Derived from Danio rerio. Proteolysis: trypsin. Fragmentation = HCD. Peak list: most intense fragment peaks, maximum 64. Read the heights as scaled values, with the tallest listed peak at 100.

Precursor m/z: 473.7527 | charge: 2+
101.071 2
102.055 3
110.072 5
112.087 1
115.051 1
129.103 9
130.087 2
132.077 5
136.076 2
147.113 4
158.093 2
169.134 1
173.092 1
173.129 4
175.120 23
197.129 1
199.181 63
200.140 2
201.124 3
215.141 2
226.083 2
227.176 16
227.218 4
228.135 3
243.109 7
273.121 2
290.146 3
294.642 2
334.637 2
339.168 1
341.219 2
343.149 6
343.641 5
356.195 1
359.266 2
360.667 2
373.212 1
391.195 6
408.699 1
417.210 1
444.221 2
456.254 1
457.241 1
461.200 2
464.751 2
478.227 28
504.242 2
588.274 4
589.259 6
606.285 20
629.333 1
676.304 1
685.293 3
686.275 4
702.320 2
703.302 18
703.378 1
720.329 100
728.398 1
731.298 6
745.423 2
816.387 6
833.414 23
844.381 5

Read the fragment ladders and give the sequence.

Charge 2+ and m/z 473.7527 put the neutral mass of the precursor at 945.491 Da.

y ladder (C-terminus first), start = water + proton (19.018):
y1 175.120: +156.102 = R
y2 290.146: +115.026 = D
y3 391.195: +101.049 = T
y4 478.227: +87.032 = S
y5 606.285: +128.058 = Q
y6 720.329: +114.044 = N
y7 833.414: +113.085 = L/I
MH+ minus the last y ion: 113.08 = L/I

Stepping through the b ions from the N-terminus, beginning from a proton (1.007):
b2 227.176: +226.169 = a gap consistent with L/I + L/I
b3 341.219: +114.043 = N

With a calculated mass of 945.488 Da, LLNQSTDR is the matched peptide. These steps cannot tell L from I.

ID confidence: very strong, 99%
Peak labels: y1 (175.120) | y2 (290.146) | y3 (391.195) | y4 (478.227) | y5 (606.285) | y6 (720.329) | y6^2 (360.667) | y7 (833.414) | y7^2 (417.210) | b2 (227.176) | b3 (341.219) | y1-17 (158.093) | y2-17 (273.121) | y4-17 (461.200) | y5-18 (588.274) | y5-17 (589.259) | y5-18^2 (294.642) | y6-18 (702.320) | y6-17 (703.302) | y7-17 (816.387) | y7-17^2 (408.699) | a2 (199.181) | p-18^2 (464.751) | int(LN-28) (200.140) | int(LN) (228.135) | int(NQ) (243.109) | int(LNQ) (356.195) | immonium Q (101.071) | immonium R-17 (112.087)